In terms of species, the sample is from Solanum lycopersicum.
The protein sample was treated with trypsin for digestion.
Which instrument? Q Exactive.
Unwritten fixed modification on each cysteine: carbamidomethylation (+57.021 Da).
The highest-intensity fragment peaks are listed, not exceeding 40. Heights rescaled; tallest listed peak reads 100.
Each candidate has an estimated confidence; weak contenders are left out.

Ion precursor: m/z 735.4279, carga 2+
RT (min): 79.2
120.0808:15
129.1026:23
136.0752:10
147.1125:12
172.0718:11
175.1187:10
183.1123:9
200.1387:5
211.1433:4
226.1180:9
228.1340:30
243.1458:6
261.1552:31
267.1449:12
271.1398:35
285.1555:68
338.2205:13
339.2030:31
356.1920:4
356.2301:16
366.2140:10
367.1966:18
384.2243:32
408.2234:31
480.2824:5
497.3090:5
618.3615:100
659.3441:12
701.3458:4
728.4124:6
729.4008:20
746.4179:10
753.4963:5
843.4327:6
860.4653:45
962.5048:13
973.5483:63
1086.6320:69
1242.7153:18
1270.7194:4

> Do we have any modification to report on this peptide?
Negative.

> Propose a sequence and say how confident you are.
INGVILNQPLFGGK (0.98)

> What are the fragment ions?
147.1125	y1
261.1552	y3
408.2234	y4
618.3615	y6
746.4179	y7
860.4653	y8
973.5483	y9
1086.6320	y10
1242.7153	y12
228.1340	b2
285.1555	b3
384.2243	b4
497.3090	b5
129.1026	y1-H2O
243.1458	y3-H2O
843.4327	y8-NH3
267.1449	b3-H2O
366.2140	b4-H2O
367.1966	b4-NH3
480.2824	b5-NH3
200.1387	a2
356.2301	a4
172.0718	internal NG
211.1433	internal PL
226.1180	internal QP
271.1398	internal NGV
339.2030	internal QPL
356.1920	internal LNQ
120.0808	immonium F

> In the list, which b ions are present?
b2, b3, b4 and b5.

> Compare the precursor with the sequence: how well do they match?
We calculate m/z 735.4274, so the error is +0.7 ppm.

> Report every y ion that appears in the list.
y1, y3, y4, y6, y7, y8, y9, y10 and y12.

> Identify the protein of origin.
Alpha/beta hydrolase fold-3 domain-containing protein (LOC101255841, A0A3Q7EL81), residues 191 to 204.